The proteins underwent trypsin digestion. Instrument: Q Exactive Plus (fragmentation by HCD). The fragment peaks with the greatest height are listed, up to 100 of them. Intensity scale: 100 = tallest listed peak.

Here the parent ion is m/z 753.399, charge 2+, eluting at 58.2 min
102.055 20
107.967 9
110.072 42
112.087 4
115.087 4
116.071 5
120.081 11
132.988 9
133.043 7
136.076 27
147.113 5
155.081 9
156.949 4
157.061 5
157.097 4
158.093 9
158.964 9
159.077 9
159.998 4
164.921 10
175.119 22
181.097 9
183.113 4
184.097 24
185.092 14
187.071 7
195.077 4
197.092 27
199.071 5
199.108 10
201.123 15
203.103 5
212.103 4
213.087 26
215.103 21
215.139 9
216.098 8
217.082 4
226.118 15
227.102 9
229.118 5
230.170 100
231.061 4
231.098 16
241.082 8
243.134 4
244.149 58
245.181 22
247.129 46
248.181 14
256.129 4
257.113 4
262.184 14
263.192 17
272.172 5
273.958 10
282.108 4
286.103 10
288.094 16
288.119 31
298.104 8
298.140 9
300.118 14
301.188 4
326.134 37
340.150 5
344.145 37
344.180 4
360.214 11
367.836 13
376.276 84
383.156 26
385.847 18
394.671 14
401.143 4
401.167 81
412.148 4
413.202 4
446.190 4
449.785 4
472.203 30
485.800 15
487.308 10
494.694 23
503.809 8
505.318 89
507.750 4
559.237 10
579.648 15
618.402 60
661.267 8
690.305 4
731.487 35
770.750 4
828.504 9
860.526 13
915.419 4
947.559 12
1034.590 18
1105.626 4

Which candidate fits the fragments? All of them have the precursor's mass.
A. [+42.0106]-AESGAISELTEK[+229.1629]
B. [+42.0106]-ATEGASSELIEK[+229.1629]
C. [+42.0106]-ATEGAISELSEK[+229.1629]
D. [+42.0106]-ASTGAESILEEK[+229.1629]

Answer: B, [+42.0106]-ATEGASSELIEK[+229.1629].

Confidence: 0.99
Ion assignments:
- y1, 376.276
- y2, 505.318
- y3, 618.402
- y4, 731.487
- y5, 860.526
- y6, 947.559
- y7, 1034.590
- y8, 1105.626
- b2, 215.103
- b3, 344.145
- b4, 401.167
- b5, 472.203
- b6, 559.237
- y2-H2O, 487.308
- b2-H2O, 197.092
- b3-H2O, 326.134
- b4-H2O, 383.156
- int(GAS), 216.098
- int(TEG), 288.119
- immonium E, 102.055
- cleaved tag, 230.170